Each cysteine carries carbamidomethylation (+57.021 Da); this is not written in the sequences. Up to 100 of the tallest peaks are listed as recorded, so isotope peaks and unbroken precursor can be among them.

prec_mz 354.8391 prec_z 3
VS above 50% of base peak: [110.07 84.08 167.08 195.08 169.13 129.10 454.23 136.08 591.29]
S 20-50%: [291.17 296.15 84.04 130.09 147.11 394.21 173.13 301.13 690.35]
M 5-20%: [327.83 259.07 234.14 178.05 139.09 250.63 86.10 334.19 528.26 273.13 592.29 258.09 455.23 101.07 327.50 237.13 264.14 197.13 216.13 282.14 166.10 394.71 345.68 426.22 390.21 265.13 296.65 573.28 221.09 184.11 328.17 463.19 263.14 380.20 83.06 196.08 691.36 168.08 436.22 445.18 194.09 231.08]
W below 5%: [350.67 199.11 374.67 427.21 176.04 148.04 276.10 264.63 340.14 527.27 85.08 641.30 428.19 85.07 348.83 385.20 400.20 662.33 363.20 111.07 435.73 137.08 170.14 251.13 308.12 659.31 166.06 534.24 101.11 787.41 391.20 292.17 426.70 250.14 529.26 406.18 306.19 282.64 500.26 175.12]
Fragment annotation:
| m/z | ion |
|---|---|
| 147.11 | y1+ |
| 234.14 | y2+ |
| 291.17 | y3+ |
| 454.23 | y4+ |
| 591.29 | y5+ |
| 296.15 | y5++ |
| 690.35 | y6+ |
| 345.68 | y6++ |
| 787.41 | y7+ |
| 394.21 | y7++ |
| 263.14 | y7+++ |
| 276.10 | b2+ |
| 129.10 | y1-H2O+ |
| 130.09 | y1-NH3+ |
| 216.13 | y2-H2O+ |
| 436.22 | y4-H2O+ |
| 573.28 | y5-H2O+ |
| 385.20 | y7-H2O++ |
| 258.09 | b2-H2O+ |
| 259.07 | b2-NH3+ |
| 406.18 | b7-H2O++ |
| 101.07 | a1+ |
| 348.83 | parent-H2O+++ |
| 308.12 | YGS internal |
| 334.19 | PVH internal |
| 400.20 | VHY internal |
| 445.18 | HYGS internal |
| 641.30 | PVHYGS internal |
| 84.04 | imm. Q-NH3 |
| 84.08 | imm. K-NH3 |
| 101.11 | imm. K |
| 110.07 | imm. H |
| 136.08 | imm. Y |
| 85.08 | imm. K-NH3 isotope |
| 111.07 | imm. H isotope |
| 137.08 | imm. Y isotope |
| 292.17 | y3+ isotope |
| 296.65 | y5++ isotope |
| 394.71 | y7++ isotope |
| 455.23 | y4+ isotope |
| 592.29 | y5+ isotope |
| 691.36 | y6+ isotope |
Top candidate: QM(+15.99)PVHYGSK - 99%
Modified residues: oxidation on M2
Elemental formula: C46H71N13O14S
Calculated monoisotopic mass: 1061.4964 Da
Bond coverage: 7 of 8
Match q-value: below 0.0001

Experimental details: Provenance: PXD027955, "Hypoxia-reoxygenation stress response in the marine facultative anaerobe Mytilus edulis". Species sampled: Mytilus edulis. The sample: material: digestive gland mitochondria; extract: phosphoprotein enrichment; treatment: hypoxia-reoxygenation (10 min anoxia, 15 min reoxygenation). Enzyme: trypsin. Acquisition instrument: Q Exactive.